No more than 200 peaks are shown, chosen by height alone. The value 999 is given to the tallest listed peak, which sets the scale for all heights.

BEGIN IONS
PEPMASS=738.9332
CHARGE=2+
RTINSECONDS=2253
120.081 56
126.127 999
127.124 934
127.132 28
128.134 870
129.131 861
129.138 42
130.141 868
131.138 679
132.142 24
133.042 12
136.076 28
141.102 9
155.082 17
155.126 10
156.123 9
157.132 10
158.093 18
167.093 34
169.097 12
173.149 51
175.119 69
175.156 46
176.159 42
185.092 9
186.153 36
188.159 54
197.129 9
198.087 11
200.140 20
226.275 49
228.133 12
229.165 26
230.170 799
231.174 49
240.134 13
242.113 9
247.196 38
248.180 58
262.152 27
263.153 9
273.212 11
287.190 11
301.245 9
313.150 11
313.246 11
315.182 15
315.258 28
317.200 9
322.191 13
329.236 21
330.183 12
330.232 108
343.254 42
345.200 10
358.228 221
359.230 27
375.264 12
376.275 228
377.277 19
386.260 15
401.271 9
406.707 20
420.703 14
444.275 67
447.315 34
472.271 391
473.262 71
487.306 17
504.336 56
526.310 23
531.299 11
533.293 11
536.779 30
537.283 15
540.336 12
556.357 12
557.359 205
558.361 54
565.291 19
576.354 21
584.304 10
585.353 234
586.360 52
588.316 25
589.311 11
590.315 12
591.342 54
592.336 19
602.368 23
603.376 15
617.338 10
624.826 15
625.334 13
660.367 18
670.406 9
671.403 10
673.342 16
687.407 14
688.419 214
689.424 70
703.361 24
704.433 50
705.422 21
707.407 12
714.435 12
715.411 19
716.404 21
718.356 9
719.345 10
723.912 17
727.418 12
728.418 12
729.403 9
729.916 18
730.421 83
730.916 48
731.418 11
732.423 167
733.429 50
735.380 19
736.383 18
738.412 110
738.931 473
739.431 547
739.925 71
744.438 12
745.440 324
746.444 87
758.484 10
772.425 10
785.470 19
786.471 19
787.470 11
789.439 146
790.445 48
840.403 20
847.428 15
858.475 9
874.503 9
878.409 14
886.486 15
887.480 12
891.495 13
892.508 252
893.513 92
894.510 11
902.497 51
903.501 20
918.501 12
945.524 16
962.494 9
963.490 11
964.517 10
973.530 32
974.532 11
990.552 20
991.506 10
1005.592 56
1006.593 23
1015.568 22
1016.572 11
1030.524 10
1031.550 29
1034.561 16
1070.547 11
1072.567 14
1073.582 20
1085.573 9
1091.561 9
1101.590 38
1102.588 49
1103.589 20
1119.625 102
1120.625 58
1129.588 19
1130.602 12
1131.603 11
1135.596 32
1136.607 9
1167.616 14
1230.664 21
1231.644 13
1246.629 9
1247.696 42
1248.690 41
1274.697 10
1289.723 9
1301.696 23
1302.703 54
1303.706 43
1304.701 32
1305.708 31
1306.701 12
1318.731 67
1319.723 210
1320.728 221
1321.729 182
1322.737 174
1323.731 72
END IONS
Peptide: [TMT6plex]-QNIFGPSQK[TMT6plex]
Match probability: 0.99
Share of listed intensity explained: 75% | Cleavages seen: 7 of 8 | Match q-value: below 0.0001 | Protein match: E3 ubiquitin-protein ligase RNF213 (RNF213, Q63HN8) | Protein positions: 3020-3028 | Taxon: Homo sapiens
Explained peaks: y1 376.275, y2 504.336, y4 688.419, y5 745.440, y6 892.508, y7 1005.592, y8 1119.625, b1 358.228, b2 472.271, b3 585.353, b4 732.423, b5 789.439, b7 973.530, b8 1101.590, y2-17 487.306, y4-18 670.406, y5-17 728.418, y6-18 874.503, b5-17 772.425, a1 330.232, a2 444.275, a3 557.359, a4 704.433, prec-17(2+) 730.421, prec(2+) 738.931, internal GP 155.082, internal PS 185.092, internal NI-28 200.140, internal NI 228.133, internal GPS 242.113, internal PSQ 313.150, immonium F 120.081, whole tag 230.170, reporter 126.127, reporter 127.124, reporter 127.132, reporter 128.134, reporter 129.131, reporter 129.138, reporter 130.141, reporter 131.138, reporter 13C 132.142, whole tag 13C 231.174, b1 13C 359.230, y1 13C 377.277, a3 13C 558.361, b3 13C 586.360, y4 13C 689.424, prec-17(2+) 13C 730.916, prec-17(2+) 13C2 731.418, b4 13C 733.429, prec(2+) 13C 739.431, y5 13C 746.444, b5 13C 790.445, y6 13C 893.513, y6 13C2 894.510, b7 13C 974.532, y7 13C 1006.593, b8 13C 1102.588, b8 13C2 1103.589, y8 13C 1120.625

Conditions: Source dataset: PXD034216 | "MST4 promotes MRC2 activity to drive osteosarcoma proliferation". Source organism: Homo sapiens. Sample details: strain: SaOS-2; material: osteosarcoma cells; tmt mix: MST4 overexpression and empty vector control, three replicates each. Enzyme: trypsin. Instrument and fragmentation method: Orbitrap Fusion, HCD.